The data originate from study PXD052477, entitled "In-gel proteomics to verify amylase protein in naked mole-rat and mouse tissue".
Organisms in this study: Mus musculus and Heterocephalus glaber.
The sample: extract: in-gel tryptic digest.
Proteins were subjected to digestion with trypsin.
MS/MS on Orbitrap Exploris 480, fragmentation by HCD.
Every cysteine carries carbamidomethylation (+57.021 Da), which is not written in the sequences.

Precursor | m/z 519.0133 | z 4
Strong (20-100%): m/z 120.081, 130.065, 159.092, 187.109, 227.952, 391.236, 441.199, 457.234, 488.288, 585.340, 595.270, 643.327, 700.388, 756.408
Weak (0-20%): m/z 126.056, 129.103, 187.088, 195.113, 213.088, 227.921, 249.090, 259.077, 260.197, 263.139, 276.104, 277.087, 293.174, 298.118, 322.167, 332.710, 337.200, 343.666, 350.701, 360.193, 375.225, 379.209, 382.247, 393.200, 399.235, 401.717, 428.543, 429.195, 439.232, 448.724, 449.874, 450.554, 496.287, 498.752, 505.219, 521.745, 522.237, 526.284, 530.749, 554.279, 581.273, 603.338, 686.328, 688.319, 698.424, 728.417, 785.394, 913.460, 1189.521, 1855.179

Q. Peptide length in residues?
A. It contains 17 residues.

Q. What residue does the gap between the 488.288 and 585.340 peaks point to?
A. The two peaks differ by 97.052; this matches proline (P), residue mass 97.053.

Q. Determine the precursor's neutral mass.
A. The m/z less the proton mass (1.00728), all multiplied by 4, is 2072.024 Da.

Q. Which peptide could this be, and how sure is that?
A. KAHFSDVQM(ox)EWLPPPFK
Reliability: 99%

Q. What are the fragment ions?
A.
imm F 120.081
y1-H2O 129.103
imm W 159.092
int(PP) 195.113
int(M(ox)E-CO) 249.090
int(M(ox)E-H2O) 259.077
int(QM(ox)) 276.104
int(M(ox)E) 277.087
y5(2+) 293.174
b3 337.200
b6(2+) 343.666
y3 391.236
b7(2+) 393.200
int(PPPF) 439.232
b8-NH3(2+) 448.724
b8(2+) 457.234
y4 488.288
b9-H2O(2+) 521.745
b9-NH3(2+) 522.237
b9(2+) 530.749
b5-NH3 554.279
y5 585.340
b10(2+) 595.270
b6 686.328
b11(2+) 688.319
y6 698.424
b7 785.394
b8 913.460
b10 1189.521

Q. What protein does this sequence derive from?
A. Methyltransferase-like protein 7B (METTL7B, A0A0P6JT50, Heterocephalus glaber), residues 214 to 230; the same sequence is also encoded elsewhere (other genes: 1).